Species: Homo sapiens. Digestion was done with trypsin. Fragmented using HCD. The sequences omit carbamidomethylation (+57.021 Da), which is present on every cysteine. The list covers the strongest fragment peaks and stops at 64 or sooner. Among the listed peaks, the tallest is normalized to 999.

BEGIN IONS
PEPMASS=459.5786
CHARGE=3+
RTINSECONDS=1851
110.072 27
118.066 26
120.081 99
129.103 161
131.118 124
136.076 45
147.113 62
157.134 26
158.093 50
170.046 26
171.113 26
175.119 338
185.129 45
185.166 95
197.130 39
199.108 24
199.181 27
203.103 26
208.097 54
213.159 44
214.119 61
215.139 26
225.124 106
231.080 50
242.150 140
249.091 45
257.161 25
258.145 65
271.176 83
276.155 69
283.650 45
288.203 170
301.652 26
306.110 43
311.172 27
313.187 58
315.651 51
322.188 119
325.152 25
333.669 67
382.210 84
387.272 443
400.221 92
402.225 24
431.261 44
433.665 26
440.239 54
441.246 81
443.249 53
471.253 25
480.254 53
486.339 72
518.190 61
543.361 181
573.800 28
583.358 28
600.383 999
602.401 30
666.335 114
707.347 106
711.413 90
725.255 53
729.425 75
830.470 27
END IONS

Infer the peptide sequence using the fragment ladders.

At charge 3+, a precursor m/z of 459.5786 gives a neutral mass of 1375.714 Da.

y-ion ladder, read starting at the C-terminus, from H2O plus a proton (19.018):
y1 175.119: +156.101 = R
y2 288.203: +113.084 = L/I
y3 387.272: +99.069 = V
y4 486.339: +99.067 = V
y5 543.361: +57.022 = G
y6 600.383: +57.022 = G
y7 729.425: +129.042 = E
y8 830.470: +101.045 = T
How far from the last y ion to MH+? 546.25 = a gap, not read here

b-ion ladder, read starting at the N-terminus, from a single proton (1.007):
b2 242.150: +241.143 = maybe L/I + Q; order not shown
b4 400.221: +158.071 = maybe A + S, or G + T; order not shown

Across the two ladders, b 400.221 to the complement of y 830.470: 147.04 = M(+15.99)

Putting the steps together: {241.143}{158.071}M(ox)TEGGVVLR. This is not a full sequence. Each L may be isoleucine.

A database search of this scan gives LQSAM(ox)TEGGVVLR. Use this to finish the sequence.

- LQ: calculated 241.143, observed 241.143
- SA: calculated 158.069, observed 158.071
The whole peptide comes to 1375.713 Da, against 1375.714 measured.

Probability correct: 99%
Identified fragments:
- y1-NH3, 158.09
- y1, 175.12
- VL-CO internal, 185.17
- VL internal, 213.16
- GGV internal, 214.12
- b2-NH3, 225.12
- M(ox)T-H2O internal, 231.08
- b2, 242.15
- M(ox)T internal, 249.09
- y2-NH3, 271.18
- y2, 288.20
- SAM(ox) internal, 306.11
- b3-H2O, 311.17
- GGVV internal, 313.19
- b4-H2O, 382.21
- y3, 387.27
- b4, 400.22
- y9-H2O²⁺, 480.25
- y4, 486.34
- y5, 543.36
- y6-NH3, 583.36
- y6, 600.38
- y7-H2O, 711.41
- y7, 729.43
- y8, 830.47